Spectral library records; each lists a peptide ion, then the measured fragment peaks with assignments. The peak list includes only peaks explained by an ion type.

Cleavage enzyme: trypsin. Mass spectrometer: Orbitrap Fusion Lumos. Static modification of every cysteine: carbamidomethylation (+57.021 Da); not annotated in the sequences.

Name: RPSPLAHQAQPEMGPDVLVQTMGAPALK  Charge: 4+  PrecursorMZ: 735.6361
[1712.815 1000] (b16)
[1086.578 556] (b10)
[1811.881 479] (b17)
[1312.671 292] (b12)
[1500.734 275] (b14)
[428.285 264] (y4)
[1443.716 208] (b13)
[788.432 198] (y8)
[556.345 175] (y6)
[916.490 127] (y9)
[687.385 123] (y7)
[899.467 97] (y9-17)
[627.240 90] (internal-PEMGPD)
[1015.555 84] (y10)
[1783.886 78] (a17)
[898.476 76] (y9-18)
[962.993 75] (b18(2+))
[270.109 67] (internal-GPD)
[759.423 62] (b7)
[2024.032 60] (b19)
[213.086 52] (internal-PD)
[958.523 49] (b9)
[1694.806 45] (b16-18)
[401.150 37] (internal-MGPD)
[622.365 34] (b6)
[260.196 33] (y2)
[169.097 31] (internal-AP)
[227.102 30] (internal-PE)
[742.363 28] (b14-17(2+))
[282.179 26] (internal-PLA)
[228.134 26] (internal-VQ)
[147.113 25] (y1)
[444.246 23] (b8(2+))
[101.071 22] (Q immonium)
[887.484 20] (b8)
[230.113 20] (internal-QT)
[1058.585 19] (a10)
[415.161 19] (internal-PEMG)
[312.156 18] (internal-PDV)
[897.939 18] (b17-17(2+))
[129.102 17] (y1-18)
[104.053 15] (M immonium)
[358.144 15] (internal-PEM)
[499.328 14] (y5)
[1128.651 13] (y11)
Certainty: confident

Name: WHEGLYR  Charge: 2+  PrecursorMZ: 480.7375
[774.388 1000] (y6)
[637.329 763] (y5)
[508.287 326] (y4)
[324.145 318] (b2)
[175.119 277] (y1)
[437.216 261] (internal-HEGL)
[159.091 152] (W immonium)
[136.076 136] (Y immonium)
[110.071 110] (H immonium)
[619.316 86] (y5-18)
[158.092 51] (y1-17)
[453.186 45] (b3)
[321.156 35] (y2-17)
[296.150 33] (a2)
Certainty: confident

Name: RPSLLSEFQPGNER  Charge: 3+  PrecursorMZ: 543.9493
[572.278 1000] (y5)
[783.435 540] (b7)
[120.081 296] (F immonium)
[645.331 133] (y11(2+))
[930.502 127] (b8)
[755.439 117] (a7)
[567.361 98] (b5)
[475.226 96] (y4)
[683.311 76] (y6-17)
[902.508 73] (a8)
[654.391 72] (b6)
[1058.562 68] (b9)
[700.336 63] (y6)
[636.383 62] (b6-18)
[175.119 60] (y1)
[555.254 55] (y5-17)
[276.134 54] (internal-FQ)
[1030.563 45] (a9)
[201.123 43] (internal-SL)
[454.277 42] (b4)
[101.071 38] (Q immonium)
[847.403 36] (y7)
[765.429 33] (b7-18)
Certainty: confident